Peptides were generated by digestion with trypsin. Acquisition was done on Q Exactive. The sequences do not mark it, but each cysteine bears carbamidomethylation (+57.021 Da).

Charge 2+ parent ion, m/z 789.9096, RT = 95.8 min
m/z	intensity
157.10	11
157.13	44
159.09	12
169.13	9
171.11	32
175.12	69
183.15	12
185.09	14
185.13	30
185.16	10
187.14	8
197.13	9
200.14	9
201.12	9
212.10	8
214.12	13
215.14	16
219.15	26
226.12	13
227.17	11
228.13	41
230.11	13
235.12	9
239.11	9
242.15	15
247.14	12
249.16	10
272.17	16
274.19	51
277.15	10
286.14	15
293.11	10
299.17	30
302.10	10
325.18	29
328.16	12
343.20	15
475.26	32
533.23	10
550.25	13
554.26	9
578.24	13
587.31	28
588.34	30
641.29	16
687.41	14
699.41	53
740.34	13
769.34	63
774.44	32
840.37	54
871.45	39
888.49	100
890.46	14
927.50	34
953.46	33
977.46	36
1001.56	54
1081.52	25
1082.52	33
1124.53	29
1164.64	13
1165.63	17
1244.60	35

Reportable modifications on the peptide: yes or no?
None to report.

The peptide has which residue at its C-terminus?
Arginine, R.

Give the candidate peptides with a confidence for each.
* LGDEYLNSVIQATR (prob. 99%)

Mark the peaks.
{"b2": 171.11, "y1": 175.12, "b3": 286.14, "GDE internal": 302.10, "y4": 475.26, "a5": 550.25, "b5": 578.24, "y5": 588.34, "y6": 687.41, "y7": 774.44, "y8-17": 871.45, "y8": 888.49, "y9": 1001.56, "y10": 1164.64}

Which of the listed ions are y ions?
y1, y4, y5, y6, y7, y8, y9 and y10.